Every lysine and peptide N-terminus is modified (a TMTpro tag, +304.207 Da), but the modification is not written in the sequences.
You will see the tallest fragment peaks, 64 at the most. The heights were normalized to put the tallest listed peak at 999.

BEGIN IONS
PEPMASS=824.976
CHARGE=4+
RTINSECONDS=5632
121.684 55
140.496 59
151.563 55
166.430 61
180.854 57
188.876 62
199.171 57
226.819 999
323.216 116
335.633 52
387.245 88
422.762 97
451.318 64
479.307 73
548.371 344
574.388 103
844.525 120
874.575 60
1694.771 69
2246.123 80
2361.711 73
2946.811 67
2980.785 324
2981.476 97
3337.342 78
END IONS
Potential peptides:
- VGIAQAIVSDPEVLILDEPTVGLDPK (prob. 0.60)
Measured neutral mass: 3295.875 Da
Interpreted peaks:
451.318 → y1
548.371 → y2
574.388 → b3
844.525 → b6

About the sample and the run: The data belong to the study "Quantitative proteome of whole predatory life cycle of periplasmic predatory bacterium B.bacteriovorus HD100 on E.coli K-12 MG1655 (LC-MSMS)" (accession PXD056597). The specimen is from Bdellovibrio bacteriovorus HD100. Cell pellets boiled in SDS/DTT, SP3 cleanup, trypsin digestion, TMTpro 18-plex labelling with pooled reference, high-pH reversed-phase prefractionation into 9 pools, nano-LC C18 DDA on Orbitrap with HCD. Sample conditions: strain: HD100 and K-12 MG1655; material: cell pellet; genotype: wild type; medium: Ca/HEPES buffer. Proteins were proteolysed with trypsin. Source instrument: Orbitrap Fusion Lumos.